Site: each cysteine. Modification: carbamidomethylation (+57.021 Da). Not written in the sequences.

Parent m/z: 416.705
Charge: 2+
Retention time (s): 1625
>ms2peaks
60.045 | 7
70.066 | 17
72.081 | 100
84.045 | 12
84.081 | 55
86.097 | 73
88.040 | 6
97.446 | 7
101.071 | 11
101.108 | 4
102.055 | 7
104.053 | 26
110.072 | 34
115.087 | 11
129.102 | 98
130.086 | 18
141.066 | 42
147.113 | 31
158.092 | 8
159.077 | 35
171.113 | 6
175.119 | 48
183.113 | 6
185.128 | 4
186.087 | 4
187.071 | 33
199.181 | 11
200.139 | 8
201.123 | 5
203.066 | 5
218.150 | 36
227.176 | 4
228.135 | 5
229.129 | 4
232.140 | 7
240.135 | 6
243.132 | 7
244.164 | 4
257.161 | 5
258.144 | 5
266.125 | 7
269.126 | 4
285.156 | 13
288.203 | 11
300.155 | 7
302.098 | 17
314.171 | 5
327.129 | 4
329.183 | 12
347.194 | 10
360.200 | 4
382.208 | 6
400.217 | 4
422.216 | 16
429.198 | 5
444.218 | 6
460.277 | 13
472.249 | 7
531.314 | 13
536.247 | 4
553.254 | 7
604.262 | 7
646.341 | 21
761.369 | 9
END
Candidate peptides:
  ADDALEAK, probability 99%
Modifications: none | Calculated monoisotopic mass: 831.3974 Da | Share of listed intensity explained: 52% | Backbone bonds with an ion: 7 of 7 | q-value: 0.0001 | Source protein: C-Jun-amino-terminal kinase-interacting protein 1 (Mapk8ip1, Q9WVI9) | Order not fixed by the main ion series: none
Ions assigned:
129.102 y1-H2O
86.097 imm. L/I
84.081 imm. K-NH3
218.150 y2
159.077 a2
187.071 b2
147.113 y1
646.341 y6
130.086 y1-NH3
302.098 b3
460.277 y4
531.314 y5
329.183 y3-H2O
84.045 imm. E-H2O
347.194 y3
761.369 y7
200.139 y2-H2O
300.155 internal-DAL
102.055 imm. E
88.040 imm. D
201.123 y2-NH3
314.171 internal-ALE
429.198 internal-DALE
101.108 imm. K

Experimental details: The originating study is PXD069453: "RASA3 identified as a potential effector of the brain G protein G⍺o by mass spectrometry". The origin of the sample is Mus musculus. The study asks whether activated Gαo directly binds effector proteins in the brain. Gαo complexes were immunopurified from mouse brain lysates pretreated with GDP or GTPγS, with control IgG immunoprecipitations as negative controls, in triplicate, and analysed by LC-MS/MS to find proteins enriched with active Gαo. Proteolytic enzyme: trypsin. Acquired on Q Exactive Plus with HCD.